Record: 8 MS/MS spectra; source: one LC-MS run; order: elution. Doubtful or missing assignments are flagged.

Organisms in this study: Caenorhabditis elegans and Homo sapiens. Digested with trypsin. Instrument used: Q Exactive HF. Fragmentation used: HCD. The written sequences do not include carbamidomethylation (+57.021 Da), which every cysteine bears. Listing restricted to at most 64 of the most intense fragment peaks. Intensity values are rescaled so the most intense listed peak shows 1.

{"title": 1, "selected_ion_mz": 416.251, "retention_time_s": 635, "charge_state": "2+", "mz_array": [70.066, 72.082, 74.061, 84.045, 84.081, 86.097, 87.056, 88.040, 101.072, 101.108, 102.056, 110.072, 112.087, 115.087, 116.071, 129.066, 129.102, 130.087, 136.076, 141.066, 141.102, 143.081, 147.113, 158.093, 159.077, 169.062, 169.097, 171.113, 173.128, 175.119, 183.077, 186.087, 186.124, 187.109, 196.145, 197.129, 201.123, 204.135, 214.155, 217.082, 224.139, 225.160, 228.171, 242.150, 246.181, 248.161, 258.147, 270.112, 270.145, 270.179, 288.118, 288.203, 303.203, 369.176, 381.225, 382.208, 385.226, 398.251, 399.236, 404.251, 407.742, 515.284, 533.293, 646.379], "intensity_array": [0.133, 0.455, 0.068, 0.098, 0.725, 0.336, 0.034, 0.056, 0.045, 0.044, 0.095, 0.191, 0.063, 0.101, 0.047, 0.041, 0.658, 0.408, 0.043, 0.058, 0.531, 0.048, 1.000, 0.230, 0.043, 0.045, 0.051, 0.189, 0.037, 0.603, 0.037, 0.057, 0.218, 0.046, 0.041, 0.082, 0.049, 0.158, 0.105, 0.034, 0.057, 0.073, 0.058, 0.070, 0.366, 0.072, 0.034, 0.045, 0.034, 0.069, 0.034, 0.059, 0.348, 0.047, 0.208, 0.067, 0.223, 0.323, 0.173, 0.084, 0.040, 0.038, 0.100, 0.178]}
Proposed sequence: KEKEAVK - 0.40; else GKIEVASK - 0.20
Marked peaks, taking the likeliest candidate:
72.082  imm(V)
84.045  imm(E-H2O)
84.081  imm(K-NH3)
101.108  a1
102.056  imm(E)
129.102  y1-H2O
130.087  y1-NH3
147.113  y1
228.171  y2-H2O
246.181  y2
258.147  b2
407.742  precursor-NH3++
515.284  b4

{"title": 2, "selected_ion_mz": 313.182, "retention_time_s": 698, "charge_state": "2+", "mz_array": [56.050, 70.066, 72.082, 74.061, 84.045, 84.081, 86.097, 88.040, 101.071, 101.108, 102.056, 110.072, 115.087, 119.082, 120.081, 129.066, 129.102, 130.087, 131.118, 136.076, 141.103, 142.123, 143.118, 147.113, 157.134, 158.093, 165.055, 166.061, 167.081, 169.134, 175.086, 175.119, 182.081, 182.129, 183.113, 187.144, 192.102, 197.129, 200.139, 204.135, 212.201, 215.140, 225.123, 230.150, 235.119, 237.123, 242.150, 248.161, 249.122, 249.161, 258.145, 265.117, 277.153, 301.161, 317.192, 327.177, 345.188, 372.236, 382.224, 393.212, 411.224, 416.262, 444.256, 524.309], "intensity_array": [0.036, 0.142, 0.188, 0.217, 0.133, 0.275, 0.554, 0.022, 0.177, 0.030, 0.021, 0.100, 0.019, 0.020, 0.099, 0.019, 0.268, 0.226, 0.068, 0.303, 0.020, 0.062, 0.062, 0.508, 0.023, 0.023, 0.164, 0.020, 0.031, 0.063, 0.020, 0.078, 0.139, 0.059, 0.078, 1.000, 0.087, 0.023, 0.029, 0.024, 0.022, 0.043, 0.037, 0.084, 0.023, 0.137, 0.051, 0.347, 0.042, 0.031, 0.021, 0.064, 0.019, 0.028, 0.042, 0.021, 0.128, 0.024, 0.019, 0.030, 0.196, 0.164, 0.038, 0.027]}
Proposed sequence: not identified

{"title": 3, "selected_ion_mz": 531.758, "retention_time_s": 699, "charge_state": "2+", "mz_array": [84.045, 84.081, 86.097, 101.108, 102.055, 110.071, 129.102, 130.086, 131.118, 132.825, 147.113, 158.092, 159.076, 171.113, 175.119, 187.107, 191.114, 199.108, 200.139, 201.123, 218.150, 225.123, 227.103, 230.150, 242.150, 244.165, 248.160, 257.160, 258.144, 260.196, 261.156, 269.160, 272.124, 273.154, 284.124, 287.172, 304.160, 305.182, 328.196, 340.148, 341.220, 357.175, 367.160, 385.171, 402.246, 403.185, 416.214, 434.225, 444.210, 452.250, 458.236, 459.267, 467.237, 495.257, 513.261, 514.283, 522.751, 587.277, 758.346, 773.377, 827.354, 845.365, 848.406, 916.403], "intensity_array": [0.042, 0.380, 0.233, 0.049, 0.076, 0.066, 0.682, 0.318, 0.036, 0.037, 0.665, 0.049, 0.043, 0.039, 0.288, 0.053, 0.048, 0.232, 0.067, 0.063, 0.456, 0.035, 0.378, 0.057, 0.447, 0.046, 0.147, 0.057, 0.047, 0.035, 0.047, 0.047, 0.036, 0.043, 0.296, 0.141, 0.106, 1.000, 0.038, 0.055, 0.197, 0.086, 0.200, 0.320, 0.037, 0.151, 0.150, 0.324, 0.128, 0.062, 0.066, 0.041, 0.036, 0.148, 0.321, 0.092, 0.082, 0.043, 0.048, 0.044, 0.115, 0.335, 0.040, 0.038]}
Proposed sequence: unassigned

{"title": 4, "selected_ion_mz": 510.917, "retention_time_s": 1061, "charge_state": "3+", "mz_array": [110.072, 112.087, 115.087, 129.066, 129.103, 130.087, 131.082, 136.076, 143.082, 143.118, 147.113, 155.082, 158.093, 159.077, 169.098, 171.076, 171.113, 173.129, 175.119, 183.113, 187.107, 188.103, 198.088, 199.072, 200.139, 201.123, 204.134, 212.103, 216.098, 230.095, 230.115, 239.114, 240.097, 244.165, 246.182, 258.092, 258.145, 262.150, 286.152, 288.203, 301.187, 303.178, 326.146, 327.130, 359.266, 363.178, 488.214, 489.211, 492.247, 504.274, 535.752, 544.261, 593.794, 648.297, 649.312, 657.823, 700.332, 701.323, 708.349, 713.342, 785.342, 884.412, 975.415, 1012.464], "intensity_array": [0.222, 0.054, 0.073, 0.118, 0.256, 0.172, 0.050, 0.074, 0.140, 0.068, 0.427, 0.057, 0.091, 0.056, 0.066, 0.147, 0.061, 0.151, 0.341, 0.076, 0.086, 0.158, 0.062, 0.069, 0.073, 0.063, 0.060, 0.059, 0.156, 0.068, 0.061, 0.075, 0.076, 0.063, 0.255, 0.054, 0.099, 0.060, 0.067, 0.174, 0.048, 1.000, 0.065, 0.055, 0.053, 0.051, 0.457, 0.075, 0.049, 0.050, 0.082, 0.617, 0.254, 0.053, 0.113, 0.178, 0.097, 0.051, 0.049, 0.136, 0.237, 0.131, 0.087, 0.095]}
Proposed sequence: no peptide assigned

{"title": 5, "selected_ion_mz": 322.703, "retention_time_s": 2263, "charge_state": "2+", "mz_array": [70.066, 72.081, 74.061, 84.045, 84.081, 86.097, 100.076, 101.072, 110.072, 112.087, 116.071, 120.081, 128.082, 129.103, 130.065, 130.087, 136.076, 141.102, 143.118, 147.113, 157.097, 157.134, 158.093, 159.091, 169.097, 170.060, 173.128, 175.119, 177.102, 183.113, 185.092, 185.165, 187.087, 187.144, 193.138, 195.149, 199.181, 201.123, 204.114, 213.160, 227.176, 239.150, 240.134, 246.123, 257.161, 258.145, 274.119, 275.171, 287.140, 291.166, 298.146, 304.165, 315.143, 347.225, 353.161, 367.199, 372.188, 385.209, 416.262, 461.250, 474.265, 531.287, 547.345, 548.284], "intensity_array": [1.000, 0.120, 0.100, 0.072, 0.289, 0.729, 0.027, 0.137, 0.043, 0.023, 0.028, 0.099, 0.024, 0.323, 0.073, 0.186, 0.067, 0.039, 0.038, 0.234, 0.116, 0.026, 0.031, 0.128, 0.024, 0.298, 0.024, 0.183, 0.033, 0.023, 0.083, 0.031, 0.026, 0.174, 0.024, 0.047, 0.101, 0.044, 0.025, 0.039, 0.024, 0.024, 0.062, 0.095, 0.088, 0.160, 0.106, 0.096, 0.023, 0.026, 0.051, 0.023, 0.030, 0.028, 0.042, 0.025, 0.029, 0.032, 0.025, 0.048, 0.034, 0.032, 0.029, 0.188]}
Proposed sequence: no reliable match

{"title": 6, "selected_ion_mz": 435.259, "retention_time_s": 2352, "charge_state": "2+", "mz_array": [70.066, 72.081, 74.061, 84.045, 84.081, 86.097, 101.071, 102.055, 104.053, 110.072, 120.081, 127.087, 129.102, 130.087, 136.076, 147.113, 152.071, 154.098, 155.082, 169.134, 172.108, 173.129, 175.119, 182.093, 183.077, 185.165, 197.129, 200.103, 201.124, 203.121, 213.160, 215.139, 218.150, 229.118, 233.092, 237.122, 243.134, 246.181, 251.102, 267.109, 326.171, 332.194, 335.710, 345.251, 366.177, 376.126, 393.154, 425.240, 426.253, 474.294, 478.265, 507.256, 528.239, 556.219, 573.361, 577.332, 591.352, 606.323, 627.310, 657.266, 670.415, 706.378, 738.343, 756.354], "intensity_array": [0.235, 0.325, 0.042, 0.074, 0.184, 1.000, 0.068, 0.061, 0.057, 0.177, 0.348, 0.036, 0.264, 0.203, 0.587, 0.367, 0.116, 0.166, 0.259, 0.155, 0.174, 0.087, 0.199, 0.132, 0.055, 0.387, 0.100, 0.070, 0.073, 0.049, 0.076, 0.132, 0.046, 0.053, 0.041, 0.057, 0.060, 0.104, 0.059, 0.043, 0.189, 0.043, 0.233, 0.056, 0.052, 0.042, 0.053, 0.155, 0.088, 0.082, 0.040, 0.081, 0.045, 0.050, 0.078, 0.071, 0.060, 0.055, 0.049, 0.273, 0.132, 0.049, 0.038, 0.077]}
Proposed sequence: QAPVEVVK - 0.98
Order taken from the database: Q1-A2
Marked peaks:
70.066  imm(P)
72.081  imm(V)
84.045  imm(E-H2O)
84.081  imm(K-NH3)
101.071  a1
102.055  imm(E)
129.102  y1-H2O
130.087  y1-NH3
147.113  y1
172.108  a2
182.093  b2-H2O
183.077  b2-NH3
200.103  b2
246.181  y2
326.171  PVE internal
335.710  y6++
345.251  y3
425.240  PVEV internal
426.253  precursor-H2O++
474.294  y4
507.256  b5-H2O
573.361  y5
606.323  b6-H2O
670.415  y6
706.378  b7-NH3

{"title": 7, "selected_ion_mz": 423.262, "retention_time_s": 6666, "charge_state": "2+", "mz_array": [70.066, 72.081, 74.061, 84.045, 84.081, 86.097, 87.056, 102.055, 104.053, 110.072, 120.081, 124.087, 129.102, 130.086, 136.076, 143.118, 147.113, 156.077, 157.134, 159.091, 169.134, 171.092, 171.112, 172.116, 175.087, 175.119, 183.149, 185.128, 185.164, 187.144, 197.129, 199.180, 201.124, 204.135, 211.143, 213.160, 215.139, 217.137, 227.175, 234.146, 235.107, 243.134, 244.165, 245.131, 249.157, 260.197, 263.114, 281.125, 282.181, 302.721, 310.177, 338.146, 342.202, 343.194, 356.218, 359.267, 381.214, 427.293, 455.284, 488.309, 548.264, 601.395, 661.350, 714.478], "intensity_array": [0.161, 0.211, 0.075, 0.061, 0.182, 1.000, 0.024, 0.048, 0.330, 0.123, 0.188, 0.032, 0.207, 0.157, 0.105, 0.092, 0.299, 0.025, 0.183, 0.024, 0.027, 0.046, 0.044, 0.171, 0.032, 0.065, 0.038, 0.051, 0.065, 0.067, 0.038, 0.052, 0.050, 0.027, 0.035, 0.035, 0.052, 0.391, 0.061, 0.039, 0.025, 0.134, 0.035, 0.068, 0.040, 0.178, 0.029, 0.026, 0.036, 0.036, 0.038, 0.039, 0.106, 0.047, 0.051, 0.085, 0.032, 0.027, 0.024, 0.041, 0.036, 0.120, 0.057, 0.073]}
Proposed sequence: MLLEVLK - 0.95
Order taken from the database: none
Marked peaks:
72.081  imm(V)
84.045  imm(E-H2O)
84.081  imm(K-NH3)
86.097  imm(L/I)
102.055  imm(E)
104.053  imm(M)
129.102  y1-H2O
130.086  y1-NH3
147.113  y1
185.164  VL-CO internal
199.180  LL-CO internal
213.160  VL internal
215.139  LE-CO internal
217.137  a2
227.175  LL internal
243.134  LE internal
245.131  b2
260.197  y2
342.202  LEV internal
356.218  LLE internal
359.267  y3
455.284  LLEV internal
488.309  y4
601.395  y5
714.478  y6

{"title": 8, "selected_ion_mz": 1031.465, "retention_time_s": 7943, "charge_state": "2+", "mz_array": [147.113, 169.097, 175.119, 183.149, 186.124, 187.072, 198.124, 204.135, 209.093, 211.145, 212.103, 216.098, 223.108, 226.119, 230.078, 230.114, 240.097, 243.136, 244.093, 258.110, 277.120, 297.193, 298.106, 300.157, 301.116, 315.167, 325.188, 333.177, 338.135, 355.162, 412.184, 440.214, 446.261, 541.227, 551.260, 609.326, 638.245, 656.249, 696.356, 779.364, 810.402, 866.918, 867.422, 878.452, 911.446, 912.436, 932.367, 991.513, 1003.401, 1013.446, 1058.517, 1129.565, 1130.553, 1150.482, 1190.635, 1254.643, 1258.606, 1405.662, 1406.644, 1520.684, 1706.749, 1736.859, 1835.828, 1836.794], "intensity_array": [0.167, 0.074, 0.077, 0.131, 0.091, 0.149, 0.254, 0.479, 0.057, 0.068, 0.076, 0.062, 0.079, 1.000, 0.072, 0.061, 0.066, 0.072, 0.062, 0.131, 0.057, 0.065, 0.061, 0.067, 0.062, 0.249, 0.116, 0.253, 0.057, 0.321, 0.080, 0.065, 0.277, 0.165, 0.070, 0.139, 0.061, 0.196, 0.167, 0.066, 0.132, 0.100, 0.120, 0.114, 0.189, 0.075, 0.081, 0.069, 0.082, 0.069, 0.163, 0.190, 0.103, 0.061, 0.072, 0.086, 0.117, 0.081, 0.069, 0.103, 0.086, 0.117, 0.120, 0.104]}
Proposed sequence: unidentified